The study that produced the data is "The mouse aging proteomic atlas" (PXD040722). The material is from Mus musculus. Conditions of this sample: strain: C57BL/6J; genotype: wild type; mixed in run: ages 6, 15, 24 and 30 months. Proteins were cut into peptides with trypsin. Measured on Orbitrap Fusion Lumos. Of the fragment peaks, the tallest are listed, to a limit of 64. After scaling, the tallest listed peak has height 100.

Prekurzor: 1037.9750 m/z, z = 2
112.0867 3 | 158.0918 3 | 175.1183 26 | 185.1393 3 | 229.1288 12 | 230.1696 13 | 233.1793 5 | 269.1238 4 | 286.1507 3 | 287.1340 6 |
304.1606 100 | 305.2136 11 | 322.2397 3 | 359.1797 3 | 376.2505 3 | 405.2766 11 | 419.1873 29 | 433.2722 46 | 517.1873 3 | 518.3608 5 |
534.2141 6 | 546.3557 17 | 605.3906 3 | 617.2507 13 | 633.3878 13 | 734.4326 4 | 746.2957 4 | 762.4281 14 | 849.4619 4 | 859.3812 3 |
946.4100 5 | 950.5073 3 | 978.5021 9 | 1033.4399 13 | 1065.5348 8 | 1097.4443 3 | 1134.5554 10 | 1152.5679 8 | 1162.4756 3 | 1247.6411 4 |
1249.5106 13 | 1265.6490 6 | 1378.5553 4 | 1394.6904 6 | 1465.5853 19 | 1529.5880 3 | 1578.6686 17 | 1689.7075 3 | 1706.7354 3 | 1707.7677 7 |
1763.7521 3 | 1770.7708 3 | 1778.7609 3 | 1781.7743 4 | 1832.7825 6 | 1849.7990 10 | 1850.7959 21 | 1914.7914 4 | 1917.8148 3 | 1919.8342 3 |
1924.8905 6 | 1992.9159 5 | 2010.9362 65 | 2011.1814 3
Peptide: (+304.21)-QLSESESSLEM(+15.99)DDER [99%]
Molecular formula: C76[13C]7H136N20[15N]2O37S; Calculated mass: 2073.9333 Da; Precursor mass error: +1.0 ppm; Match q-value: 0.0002; Protein: Coiled-coil domain-containing protein 6 (Ccdc6, D3YZP9); Position in protein: 314-328; Taxon: Mus musculus; Measured neutral mass: 2073.935 Da; Order not shown by the fragments: none
Labelled peaks: y1 at 175.1183, y2 at 304.1606, y3 at 419.1873, y4 at 534.2141, y9 at 1097.4443, y13 at 1529.5880, b1 at 433.2722, b2 at 546.3557, b3 at 633.3878, b4 at 762.4281, b5 at 849.4619, b6 at 978.5021, b7 at 1065.5348, b8 at 1152.5679, b9 at 1265.6490, b10 at 1394.6904, y1-NH3 at 158.0918, y2-H2O at 286.1507, y2-NH3 at 287.1340, y4-NH3 at 517.1873, y5-CH4SO at 617.2507, y6-CH4SO at 746.2957, y7-CH4SO at 859.3812, y8-CH4SO at 946.4100, y9-CH4SO at 1033.4399, y10-CH4SO at 1162.4756, y11-CH4SO at 1249.5106, y12-CH4SO at 1378.5553, y13-CH4SO at 1465.5853, y14-CH4SO at 1578.6686, b8-H2O at 1134.5554, b9-H2O at 1247.6411, a1 at 405.2766, a2 at 518.3608, a3 at 605.3906, a4 at 734.4326, a6 at 950.5073, immonium R-NH3 at 112.0867, cleaved tag at 305.2136